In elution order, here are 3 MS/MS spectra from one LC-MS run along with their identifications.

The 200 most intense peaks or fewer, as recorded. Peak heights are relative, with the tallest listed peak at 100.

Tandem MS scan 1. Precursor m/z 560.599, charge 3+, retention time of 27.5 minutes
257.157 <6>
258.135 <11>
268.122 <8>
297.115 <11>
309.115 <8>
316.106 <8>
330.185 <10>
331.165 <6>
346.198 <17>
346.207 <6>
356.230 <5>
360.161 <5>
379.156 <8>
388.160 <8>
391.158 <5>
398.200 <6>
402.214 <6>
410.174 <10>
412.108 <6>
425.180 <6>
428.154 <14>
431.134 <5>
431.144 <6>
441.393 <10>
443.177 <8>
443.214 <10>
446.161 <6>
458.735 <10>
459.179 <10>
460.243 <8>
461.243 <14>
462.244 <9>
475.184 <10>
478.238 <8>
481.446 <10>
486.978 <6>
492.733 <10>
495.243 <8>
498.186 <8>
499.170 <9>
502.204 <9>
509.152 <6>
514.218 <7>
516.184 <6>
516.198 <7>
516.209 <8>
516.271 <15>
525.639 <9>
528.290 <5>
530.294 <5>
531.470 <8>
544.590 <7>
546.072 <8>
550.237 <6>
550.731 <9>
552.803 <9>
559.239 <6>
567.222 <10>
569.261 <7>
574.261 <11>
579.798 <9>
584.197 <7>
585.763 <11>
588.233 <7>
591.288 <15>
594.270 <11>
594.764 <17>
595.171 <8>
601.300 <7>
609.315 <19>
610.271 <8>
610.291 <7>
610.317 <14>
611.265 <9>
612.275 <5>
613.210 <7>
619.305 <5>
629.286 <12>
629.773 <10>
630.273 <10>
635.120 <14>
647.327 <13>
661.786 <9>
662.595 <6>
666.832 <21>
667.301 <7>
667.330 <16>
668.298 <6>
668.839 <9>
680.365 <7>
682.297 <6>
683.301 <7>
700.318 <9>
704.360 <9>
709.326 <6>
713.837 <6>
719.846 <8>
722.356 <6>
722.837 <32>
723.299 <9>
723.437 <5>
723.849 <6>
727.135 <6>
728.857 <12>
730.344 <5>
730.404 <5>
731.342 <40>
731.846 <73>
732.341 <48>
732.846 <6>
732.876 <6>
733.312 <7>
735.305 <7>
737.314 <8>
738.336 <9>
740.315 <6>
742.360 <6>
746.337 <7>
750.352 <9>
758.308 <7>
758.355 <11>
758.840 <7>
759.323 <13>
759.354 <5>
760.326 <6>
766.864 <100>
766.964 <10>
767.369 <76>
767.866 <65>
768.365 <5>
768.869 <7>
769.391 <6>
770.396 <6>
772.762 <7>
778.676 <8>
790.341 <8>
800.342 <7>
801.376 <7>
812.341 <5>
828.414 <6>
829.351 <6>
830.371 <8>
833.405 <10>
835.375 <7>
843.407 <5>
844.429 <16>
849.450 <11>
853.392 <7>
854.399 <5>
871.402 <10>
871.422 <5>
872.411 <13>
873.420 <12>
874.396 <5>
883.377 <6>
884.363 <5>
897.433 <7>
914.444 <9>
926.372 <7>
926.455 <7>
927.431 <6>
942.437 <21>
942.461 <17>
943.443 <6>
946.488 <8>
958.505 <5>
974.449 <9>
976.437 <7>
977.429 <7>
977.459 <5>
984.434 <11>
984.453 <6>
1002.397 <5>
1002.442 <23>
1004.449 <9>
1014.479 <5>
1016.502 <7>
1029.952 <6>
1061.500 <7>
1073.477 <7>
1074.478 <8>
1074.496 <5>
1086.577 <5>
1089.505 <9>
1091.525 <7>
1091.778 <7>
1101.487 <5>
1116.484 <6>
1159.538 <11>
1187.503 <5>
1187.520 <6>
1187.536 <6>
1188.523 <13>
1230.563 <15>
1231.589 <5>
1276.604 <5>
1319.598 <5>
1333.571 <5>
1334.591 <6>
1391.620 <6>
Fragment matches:
346.207 → y3 +AQK
460.243 → y4 +N
591.288 → y5 +M
704.360 → y6 +L
833.405 → y7 +E
946.488 → y8 +I
609.315 → y10++ +DR
666.832 → y11++ +D
731.342 → y12++ +E
766.864 → y13++ +A
976.437 → b8
1089.505 → b9 +L
1334.591 → b11 +MN
257.157 → y2-H2O
443.214 → y4-NH3
574.261 → y5-NH3
722.837 → y12-NH3++
830.371 → b7-NH3
758.355 → b13-H2O++
758.840 → b13-NH3++
431.134 → int. AEDD
516.198 → int. EDDR
667.330 → y11++ iso1
767.369 → y13++ iso1
767.866 → y13++ iso2
768.365 → y13++ iso3
Top candidate: FAEDDRIELMNAQK, 99%
Monoisotopic mass: 1678.7985 Da
Neutral mass: 1678.775 Da

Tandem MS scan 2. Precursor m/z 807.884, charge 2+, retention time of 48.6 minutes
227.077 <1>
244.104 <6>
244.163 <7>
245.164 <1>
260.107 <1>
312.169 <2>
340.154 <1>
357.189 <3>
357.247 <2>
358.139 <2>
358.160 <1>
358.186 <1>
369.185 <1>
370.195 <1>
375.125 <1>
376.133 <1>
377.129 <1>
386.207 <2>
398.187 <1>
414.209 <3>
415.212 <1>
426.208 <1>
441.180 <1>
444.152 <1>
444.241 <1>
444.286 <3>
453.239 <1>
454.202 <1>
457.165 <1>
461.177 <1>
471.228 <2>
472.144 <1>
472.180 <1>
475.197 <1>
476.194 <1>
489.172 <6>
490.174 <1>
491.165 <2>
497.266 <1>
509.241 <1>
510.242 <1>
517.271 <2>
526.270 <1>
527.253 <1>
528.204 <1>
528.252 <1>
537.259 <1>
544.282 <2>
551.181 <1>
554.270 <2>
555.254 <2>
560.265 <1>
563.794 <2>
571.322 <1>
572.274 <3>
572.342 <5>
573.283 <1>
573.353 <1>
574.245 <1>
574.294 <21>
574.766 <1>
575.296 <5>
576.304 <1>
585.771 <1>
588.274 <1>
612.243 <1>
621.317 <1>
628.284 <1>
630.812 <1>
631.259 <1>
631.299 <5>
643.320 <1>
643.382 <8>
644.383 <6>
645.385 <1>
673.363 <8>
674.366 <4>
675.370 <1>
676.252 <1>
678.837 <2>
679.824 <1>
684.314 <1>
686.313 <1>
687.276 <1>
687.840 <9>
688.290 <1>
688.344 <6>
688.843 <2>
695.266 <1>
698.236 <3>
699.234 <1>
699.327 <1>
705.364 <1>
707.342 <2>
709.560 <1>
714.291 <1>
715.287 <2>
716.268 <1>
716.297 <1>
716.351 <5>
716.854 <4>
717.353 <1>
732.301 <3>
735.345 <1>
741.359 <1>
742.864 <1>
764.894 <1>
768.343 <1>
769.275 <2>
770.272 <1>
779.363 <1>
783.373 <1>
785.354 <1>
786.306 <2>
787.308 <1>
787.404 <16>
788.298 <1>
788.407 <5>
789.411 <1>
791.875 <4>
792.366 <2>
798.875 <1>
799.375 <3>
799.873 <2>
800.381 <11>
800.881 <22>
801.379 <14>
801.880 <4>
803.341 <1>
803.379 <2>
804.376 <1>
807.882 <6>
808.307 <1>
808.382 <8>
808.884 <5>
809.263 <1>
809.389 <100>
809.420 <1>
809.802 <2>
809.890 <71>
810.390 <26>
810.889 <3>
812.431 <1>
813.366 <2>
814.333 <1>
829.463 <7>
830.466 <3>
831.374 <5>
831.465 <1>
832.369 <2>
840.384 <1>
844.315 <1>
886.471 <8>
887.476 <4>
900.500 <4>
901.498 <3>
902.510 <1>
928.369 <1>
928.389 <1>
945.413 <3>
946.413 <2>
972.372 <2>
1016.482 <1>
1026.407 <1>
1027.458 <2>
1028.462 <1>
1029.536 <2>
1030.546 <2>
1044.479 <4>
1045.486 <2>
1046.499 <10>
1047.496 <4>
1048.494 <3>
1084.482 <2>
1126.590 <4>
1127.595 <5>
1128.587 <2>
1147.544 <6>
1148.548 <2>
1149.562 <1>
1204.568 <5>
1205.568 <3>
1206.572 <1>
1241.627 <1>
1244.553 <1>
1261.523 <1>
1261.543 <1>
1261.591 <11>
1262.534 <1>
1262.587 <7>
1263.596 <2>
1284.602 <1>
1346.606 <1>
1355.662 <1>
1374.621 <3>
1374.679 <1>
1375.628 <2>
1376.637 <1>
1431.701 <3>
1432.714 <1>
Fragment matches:
444.286 → y4
572.342 → y5 +Q
643.382 → y6 +A
829.463 → y7 +W
900.500 → y8 +A
1029.536 → y9 +E
1126.590 → y10 +P
563.794 → y10++
1355.662 → y12 +DN
260.107 → b2 +MQ
375.125 → b3 +D
489.172 → b4 +N
786.306 → b7 +PEA
972.372 → b8 +W
812.431 → y7-NH3
472.144 → b4-NH3
698.236 → b6-NH3
769.275 → b7-NH3
1026.407 → b9-NH3
461.177 → a4
798.875 → p-H2O++
799.375 → p-NH3++
807.882 → p++
490.174 → b4 iso1
644.383 → y6 iso1
645.385 → y6 iso2
699.234 → b6-NH3 iso1
770.272 → b7-NH3 iso1
787.308 → b7 iso1
799.873 → p-NH3++ iso1
808.382 → p++ iso1
808.884 → p++ iso2
830.466 → y7 iso1
831.465 → y7 iso2
901.498 → y8 iso1
1030.546 → y9 iso1
1127.595 → y10 iso1
Top candidate: MQDNPEAWAQGIVR, 99%
Monoisotopic mass: 1613.7620 Da
Neutral mass: 1613.753 Da

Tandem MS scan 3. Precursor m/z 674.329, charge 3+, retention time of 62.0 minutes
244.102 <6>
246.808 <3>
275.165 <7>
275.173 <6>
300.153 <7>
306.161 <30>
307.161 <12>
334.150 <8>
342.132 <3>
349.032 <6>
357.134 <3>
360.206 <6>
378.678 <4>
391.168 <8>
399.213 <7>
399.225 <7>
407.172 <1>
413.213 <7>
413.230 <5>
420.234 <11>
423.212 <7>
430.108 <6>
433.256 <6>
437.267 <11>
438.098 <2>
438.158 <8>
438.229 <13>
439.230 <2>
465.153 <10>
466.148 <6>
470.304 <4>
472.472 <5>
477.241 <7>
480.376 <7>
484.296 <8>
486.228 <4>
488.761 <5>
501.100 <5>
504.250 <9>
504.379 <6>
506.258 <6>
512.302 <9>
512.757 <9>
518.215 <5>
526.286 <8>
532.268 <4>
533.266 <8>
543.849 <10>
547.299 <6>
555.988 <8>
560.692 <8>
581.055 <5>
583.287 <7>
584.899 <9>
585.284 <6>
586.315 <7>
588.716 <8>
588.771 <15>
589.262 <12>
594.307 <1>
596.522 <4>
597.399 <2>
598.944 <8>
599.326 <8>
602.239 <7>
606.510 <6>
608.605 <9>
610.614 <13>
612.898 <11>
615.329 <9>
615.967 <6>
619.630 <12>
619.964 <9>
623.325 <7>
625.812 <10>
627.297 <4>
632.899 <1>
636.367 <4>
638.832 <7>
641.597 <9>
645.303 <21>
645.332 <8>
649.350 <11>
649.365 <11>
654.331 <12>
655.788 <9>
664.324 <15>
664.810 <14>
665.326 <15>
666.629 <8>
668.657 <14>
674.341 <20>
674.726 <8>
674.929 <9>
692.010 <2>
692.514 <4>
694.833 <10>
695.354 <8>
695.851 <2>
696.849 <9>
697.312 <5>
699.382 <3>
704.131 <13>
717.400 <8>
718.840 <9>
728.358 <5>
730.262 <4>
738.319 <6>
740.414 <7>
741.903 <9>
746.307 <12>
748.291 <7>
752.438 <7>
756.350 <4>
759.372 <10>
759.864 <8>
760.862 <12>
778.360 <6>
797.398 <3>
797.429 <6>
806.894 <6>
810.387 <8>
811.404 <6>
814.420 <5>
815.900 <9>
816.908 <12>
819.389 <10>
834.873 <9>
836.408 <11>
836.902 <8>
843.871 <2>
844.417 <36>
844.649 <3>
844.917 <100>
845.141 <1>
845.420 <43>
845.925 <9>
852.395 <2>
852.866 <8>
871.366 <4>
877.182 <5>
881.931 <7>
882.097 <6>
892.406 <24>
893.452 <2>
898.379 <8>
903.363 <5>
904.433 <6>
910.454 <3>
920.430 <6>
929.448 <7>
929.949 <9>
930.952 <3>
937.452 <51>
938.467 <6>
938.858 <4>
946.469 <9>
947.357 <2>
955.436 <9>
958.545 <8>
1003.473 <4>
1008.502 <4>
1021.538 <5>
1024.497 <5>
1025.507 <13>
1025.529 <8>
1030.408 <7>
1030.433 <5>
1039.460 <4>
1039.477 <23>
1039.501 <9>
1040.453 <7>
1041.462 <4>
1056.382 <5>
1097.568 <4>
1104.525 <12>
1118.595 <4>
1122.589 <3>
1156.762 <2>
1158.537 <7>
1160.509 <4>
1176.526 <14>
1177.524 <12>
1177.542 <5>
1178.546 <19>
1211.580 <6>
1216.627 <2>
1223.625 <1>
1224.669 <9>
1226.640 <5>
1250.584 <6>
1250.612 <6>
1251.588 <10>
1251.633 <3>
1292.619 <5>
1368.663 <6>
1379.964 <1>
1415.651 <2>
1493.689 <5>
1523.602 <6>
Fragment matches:
275.165 → y2 +QK
438.229 → y3 +Y
664.324 → y5 +PE
778.360 → y6 +N
892.406 → y7 +N
1039.477 → y8 +F
1176.526 → y9 +H
588.771 → y9++
645.303 → y10++ +I
694.833 → y11++ +V
759.372 → y12++ +E
815.900 → y13++ +L
844.417 → y14++ +G
937.452 → y15++ +W
334.150 → b2 +FW
391.168 → b3 +G
504.250 → b4 +L
1158.537 → y9-H2O
806.894 → y13-H2O++
718.840 → b12-H2O++
306.161 → a2
668.657 → p-NH3+++
300.153 → int. GLE
486.228 → int. WGLE
518.215 → int. PEYQ
307.161 → a2 iso1
439.230 → y3 iso1
1177.524 → y9 iso1
Top candidate: FWGLEVIHFNNPEYQK, 99%
Monoisotopic mass: 2019.9843 Da
Neutral mass: 2019.965 Da

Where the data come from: The sample: organism: Macaca fascicularis; material: sperm. The proteins were cleaved with trypsin. What were the spectra measured on? timsTOF Pro.